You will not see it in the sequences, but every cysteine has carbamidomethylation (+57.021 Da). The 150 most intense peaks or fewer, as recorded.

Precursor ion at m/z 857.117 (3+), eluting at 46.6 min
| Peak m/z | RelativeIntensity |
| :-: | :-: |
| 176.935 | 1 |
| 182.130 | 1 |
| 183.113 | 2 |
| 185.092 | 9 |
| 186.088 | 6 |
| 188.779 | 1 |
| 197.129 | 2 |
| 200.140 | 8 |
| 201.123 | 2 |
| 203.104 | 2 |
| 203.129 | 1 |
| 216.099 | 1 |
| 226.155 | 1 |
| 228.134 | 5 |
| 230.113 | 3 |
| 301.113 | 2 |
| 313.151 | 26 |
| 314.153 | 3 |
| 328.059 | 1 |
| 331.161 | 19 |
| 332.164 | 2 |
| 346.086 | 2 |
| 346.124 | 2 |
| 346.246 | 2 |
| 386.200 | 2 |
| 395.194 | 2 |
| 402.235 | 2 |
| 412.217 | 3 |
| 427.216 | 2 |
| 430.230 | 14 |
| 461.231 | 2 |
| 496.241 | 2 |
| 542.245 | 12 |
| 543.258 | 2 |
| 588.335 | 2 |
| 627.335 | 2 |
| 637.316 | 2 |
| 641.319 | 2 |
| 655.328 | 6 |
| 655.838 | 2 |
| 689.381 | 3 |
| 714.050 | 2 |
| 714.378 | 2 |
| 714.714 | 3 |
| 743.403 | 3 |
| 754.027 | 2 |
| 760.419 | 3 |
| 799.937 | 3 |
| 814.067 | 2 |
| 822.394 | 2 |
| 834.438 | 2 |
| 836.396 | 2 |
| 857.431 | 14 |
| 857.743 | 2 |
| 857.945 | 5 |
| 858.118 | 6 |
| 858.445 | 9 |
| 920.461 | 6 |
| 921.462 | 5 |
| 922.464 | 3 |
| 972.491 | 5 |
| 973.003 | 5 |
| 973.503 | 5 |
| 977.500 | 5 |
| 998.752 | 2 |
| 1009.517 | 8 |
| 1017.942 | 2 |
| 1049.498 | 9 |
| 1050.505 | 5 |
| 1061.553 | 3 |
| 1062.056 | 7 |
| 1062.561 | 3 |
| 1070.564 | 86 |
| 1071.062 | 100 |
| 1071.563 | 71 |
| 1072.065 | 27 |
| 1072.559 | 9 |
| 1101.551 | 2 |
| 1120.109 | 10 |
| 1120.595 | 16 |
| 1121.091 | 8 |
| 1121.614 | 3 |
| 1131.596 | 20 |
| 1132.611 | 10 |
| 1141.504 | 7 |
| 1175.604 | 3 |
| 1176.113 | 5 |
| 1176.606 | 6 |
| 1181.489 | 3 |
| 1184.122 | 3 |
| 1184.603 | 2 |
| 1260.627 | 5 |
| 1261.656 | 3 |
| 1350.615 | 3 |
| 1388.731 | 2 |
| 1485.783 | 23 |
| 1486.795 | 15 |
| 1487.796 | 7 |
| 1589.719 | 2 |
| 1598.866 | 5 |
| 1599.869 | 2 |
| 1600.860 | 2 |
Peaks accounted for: y3 +AKK 346.246; y9^2 461.231; y11 +PL 1131.596; y12 +E 1260.627; y13 +K 1388.731; y14 +P 1485.783; y14^2 743.403; y15 +L 1598.866; y15^2 799.937; y18^2 +TED 972.491; y20^2 +PV 1070.564; y21^2 +V 1120.109; y22^2 +Q 1184.122; b2 +TT 203.104; b3 +Q 331.161; b4 +V 430.230; y20-H2O^2 1061.553; y20-NH3^2 1062.056; y22-NH3^2 1175.604; b2-H2O 185.092; b3-H2O 313.151; b4-H2O 412.217; a4 402.235; internal-VT-H2O 183.113; internal-VP 197.129; internal-AK 200.140; internal-VT 201.123; internal-TN 216.099; internal-PK 226.155; internal-QV 228.134; internal-TQ 230.113; internal-TED 346.124; internal-PVTE 427.216; internal-PVTED 542.245; internal-PVTEDL 655.328; b3-H2O iso1 314.153; b3 iso1 332.164; y20-NH3^2 iso1 1062.561; y20^2 iso1 1071.062; y20^2 iso2 1071.563; y20^2 iso3 1072.065; y22-NH3^2 iso1 1176.113; y22-NH3^2 iso2 1176.606; y14 iso1 1486.795; y14 iso2 1487.796; y15 iso1 1599.869; y15 iso2 1600.860
Peptide: TTQVPVTEDLPKEPLGSTNSEAKK
Certainty: good
Molecular formula: C110H185N29O41
Monoisotopic mass: 2568.3283 Da
Matched intensity: 72%
Bonds covered: 11 of 23
From protein: PR domain zinc finger protein 2 (PRDM2, Q13029)
Residues the ladder does not order: P5-V6, T7-D9, P14-L15, G16-E21, A22-K24

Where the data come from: The sample comes from Homo sapiens. Recorded for this sample: strain: U2OS; treatment: hydroxyurea; time: 24 h; extract: His10-SUMO-2 conjugate purification (denaturing). Proteins were cut into peptides with trypsin. Spectra were acquired by HCD fragmentation.